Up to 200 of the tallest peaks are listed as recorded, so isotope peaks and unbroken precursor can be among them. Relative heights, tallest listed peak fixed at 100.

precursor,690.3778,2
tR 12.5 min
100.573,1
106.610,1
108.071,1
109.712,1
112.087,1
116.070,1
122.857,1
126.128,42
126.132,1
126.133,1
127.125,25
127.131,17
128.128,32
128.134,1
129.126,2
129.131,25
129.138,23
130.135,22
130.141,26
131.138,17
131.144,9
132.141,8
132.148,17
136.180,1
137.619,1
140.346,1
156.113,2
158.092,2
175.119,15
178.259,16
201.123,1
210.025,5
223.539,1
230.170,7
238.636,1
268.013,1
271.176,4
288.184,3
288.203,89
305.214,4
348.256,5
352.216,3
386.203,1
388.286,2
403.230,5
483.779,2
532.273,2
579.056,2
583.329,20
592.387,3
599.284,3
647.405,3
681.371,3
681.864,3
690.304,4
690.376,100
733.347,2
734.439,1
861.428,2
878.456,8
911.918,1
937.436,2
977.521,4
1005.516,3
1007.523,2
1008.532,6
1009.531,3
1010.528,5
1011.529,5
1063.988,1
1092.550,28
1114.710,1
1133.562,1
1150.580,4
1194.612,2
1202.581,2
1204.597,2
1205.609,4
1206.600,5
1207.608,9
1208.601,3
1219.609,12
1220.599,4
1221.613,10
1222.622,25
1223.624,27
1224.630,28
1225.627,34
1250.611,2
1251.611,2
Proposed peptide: VDK[TMTpro]SNEDLR (confidence 99%)
Modifications: a TMTpro tag on K3 | Elemental formula: C51[13C]7H99N15[15N]2O21 | Precursor error: +2.4 ppm | Intensity explained: 66% | Bond coverage: 7 of 8 | Protein's organism: Mus musculus | Precursor neutral mass: 1378.741 Da
Labelled peaks:
  690.38 prec++
  288.20 y2
  126.13 reporter ion
  128.13 reporter ion
  1092.55 b7
  130.14 reporter ion
  127.13 reporter ion
  129.13 reporter ion
  129.14 reporter ion
  130.14 reporter ion
  583.33 y7++
  131.14 reporter ion
  132.15 reporter ion
  127.13 reporter ion
  175.12 y1
  131.14 reporter ion
  132.14 reporter ion
  403.23 y3
  977.52 b6
  305.21 intact tag
  271.18 y2-NH3
  647.41 b3
  681.37 prec-H2O++
  681.86 prec-NH3++
  532.27 y4
  733.35 y6
  129.13 reporter ion
  158.09 y1-NH3
  734.44 b4
  386.20 y3-NH3
  126.13 reporter ion
  128.13 reporter ion
  112.09 imm(R-NH3)
  126.13 reporter ion

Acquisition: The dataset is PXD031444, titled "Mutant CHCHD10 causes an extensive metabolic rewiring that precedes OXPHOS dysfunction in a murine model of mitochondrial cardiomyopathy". Material from Mus musculus was analysed. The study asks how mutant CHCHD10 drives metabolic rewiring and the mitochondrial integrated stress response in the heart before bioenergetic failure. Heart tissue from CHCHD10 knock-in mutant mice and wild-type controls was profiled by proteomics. Experimental condition: material: heart. The digesting enzyme was trypsin. The peptide ions were fragmented by HCD; the mass spectrometer was Orbitrap Fusion Lumos.